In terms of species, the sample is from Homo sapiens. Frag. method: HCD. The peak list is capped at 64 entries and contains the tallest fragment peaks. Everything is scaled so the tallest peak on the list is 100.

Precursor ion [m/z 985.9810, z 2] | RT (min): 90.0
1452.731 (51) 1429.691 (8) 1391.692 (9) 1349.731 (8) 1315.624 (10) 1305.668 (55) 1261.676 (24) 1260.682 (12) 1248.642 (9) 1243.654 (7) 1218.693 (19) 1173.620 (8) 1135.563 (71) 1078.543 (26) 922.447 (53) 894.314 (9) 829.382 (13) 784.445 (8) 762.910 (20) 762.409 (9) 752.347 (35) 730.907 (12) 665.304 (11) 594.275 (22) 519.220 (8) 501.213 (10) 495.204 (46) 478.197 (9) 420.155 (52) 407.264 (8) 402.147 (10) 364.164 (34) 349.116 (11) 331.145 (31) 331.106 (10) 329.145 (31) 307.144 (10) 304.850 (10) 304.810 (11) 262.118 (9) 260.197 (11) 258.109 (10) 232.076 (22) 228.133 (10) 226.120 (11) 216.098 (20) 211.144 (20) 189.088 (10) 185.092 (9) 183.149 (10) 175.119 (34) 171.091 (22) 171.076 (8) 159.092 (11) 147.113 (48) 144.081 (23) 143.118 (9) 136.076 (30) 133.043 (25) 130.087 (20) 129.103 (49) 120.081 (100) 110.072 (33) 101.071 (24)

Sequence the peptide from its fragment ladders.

The precursor appears at m/z 985.9810 with charge 2+; its neutral mass is 1969.947 Da.

Beginning at water plus a proton (19.018), read the y ions from the C-terminus:
y1 147.113: +128.095 = K
y2 307.144: +160.031 = C(+57.02)
y3 364.164: +57.020 = G
y4 495.204: +131.040 = M
y5 594.275: +99.071 = V
y6 665.304: +71.029 = A
y7 752.347: +87.043 = S
y9 922.447: +170.100 = a gap that could be A + V, or G + L/I
y ion 1078.543: +156.096 = a gap that could be R, or G + V
y ion 1135.563: +57.020 = G
y ion 1248.642: +113.079 = L/I
y ion 1305.668: +57.026 = G
y ion 1452.731: +147.063 = F
Step from the last y ion to MH+: 518.22 = a gap that this step does not resolve

b ladder (N-terminus first), start = proton (1.007):
b2 189.088: +188.081 = a gap that could be G + M, or S + T
b3 349.116: +160.028 = C(+57.02)
b4 420.155: +71.039 = A
b5 519.220: +99.065 = V

Result: [gap 188.081]C[Carbamidomethyl]AVFGLG[gap 156.096][gap 170.100]SAVMGC[Carbamidomethyl]K, incomplete where a mass is shown. Leu and Ile weigh the same, so both are written L.

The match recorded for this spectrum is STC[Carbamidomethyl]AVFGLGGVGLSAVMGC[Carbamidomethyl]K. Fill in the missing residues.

ST weighs 188.080, for the gap of 188.081.
GV weighs 156.090, for the gap of 156.096.
GL weighs 170.106, for the gap of 170.100.
The whole peptide comes to 1969.942 Da, against 1969.947 measured.

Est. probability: 99%
Ions assigned: 120.081 (imm. F), 129.103 (y1-H2O), 130.087 (y1-NH3), 133.043 (imm. C(cam)), 147.113 (y1), 171.076 (b2-H2O), 189.088 (b2), 228.133 (internal GLG), 232.076 (internal C[Carbamidomethyl]A), 307.144 (y2), 331.106 (b3-H2O), 331.145 (internal C[Carbamidomethyl]AV), 349.116 (b3), 364.164 (y3), 402.147 (b4-H2O), 420.155 (b4), 495.204 (y4), 501.213 (b5-H2O), 519.220 (b5), 594.275 (y5), 665.304 (y6), 752.347 (y7), 922.447 (y9), 1078.543 (y11), 1135.563 (y12), 1248.642 (y13), 1305.668 (y14), 1452.731 (y15)